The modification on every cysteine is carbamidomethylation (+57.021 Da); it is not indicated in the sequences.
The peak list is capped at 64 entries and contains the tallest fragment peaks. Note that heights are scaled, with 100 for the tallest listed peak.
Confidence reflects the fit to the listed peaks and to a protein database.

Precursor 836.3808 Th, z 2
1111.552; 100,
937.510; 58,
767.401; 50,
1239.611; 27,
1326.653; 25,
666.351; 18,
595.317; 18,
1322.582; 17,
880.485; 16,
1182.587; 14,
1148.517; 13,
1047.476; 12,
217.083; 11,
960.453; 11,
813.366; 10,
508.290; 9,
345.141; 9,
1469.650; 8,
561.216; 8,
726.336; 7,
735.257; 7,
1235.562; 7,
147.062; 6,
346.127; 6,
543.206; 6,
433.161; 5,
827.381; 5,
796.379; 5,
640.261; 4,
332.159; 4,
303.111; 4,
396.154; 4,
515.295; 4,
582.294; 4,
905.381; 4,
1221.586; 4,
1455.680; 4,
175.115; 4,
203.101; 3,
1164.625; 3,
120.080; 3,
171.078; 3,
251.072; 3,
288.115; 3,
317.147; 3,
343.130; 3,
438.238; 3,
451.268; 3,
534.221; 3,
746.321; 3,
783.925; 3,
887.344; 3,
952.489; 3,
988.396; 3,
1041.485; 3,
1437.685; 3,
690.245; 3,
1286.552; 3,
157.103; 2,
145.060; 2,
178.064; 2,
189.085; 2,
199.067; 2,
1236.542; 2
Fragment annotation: immonium F = 120.080 | b2 = 203.101 | b3-H2O = 332.159 | y4 = 438.238 | y6 = 582.294 | y8 = 726.336 | y9 = 813.366 | precursor-H2O 2+ = 827.381 | y10 = 960.453 | y11 = 1047.476 | y12 = 1148.517 | y13 = 1235.562 | y14 = 1322.582 | y15 = 1469.650
Possible sequences:
#1 TTFSSTSFSGSGSSGFK | 99%
PTMs: none | Formula: C72H106N18O28 | Theoretical neutral mass: 1670.7424 Da | Intensity explained: 18% | Bond coverage: 10 of 16 | Precursor neutral mass: 1670.747 Da

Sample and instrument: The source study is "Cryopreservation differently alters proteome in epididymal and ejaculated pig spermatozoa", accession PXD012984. Sampled organism(s): Sus scrofa domesticus. The sample: material: spermatozoa. Proteins were subjected to digestion with trypsin. Spectra were acquired on TripleTOF 5600.